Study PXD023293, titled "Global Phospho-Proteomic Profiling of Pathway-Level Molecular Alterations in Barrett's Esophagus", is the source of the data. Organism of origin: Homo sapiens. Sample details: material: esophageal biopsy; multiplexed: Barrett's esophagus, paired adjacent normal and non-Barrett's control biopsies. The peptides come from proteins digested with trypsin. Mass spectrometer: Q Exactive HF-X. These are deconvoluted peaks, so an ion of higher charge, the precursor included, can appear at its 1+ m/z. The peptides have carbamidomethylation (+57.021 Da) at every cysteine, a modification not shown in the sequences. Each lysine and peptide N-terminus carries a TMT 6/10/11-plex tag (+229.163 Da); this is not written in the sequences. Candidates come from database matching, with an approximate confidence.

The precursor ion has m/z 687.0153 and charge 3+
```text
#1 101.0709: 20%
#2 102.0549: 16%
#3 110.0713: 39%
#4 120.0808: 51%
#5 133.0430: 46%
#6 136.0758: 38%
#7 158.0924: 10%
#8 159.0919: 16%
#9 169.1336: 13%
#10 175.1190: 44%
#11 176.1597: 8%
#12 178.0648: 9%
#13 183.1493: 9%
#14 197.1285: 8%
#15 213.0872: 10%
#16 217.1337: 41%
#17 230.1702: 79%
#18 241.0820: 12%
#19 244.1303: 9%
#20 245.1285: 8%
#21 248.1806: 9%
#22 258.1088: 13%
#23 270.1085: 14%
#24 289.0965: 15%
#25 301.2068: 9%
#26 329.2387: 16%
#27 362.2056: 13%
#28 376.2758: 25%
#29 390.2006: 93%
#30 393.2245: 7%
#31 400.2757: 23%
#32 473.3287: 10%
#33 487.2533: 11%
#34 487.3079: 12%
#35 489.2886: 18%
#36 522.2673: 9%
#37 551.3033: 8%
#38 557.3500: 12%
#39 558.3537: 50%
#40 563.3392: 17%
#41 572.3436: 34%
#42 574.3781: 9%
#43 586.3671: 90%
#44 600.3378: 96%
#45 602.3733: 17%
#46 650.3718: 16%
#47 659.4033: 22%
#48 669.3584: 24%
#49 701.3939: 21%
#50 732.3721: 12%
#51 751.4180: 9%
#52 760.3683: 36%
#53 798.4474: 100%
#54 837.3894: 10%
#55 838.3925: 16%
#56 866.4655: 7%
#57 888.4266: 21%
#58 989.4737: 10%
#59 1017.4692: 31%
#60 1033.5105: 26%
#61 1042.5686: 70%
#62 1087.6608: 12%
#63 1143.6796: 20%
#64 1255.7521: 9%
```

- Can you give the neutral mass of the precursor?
  Applying (m/z − 1.00728) × 3 yields 2058.024 Da.

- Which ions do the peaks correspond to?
  175.12 y1 | 586.37 y5 | 701.39 y6 | 798.45 y7 | 1042.57 y9 | 390.20 b1 | 487.25 b2 | 600.34 b3 | 760.37 b4 | 888.43 b5 | 1017.47 b6 | 158.09 y1-NH3 | 362.21 a1 | 572.34 a3 | 732.37 a4 | 989.47 a6 | 213.09 internal-PD | 217.13 internal-PF-CO | 245.13 internal-PF | 258.11 internal-QE | 270.11 internal-PDG | 289.10 internal-CQ | 101.07 immonium Q | 102.05 immonium E | 120.08 immonium F | 133.04 immonium C(cam) | 230.17 tag ion

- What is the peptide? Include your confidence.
  CPLCQEPFPDGLQLR (prob. 0.99)

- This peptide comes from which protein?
  E3 ubiquitin-protein ligase TRIM47 (TRIM47, Q96LD4), residues 54 to 68.

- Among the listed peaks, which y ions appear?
  y1, y5, y6, y7 and y9.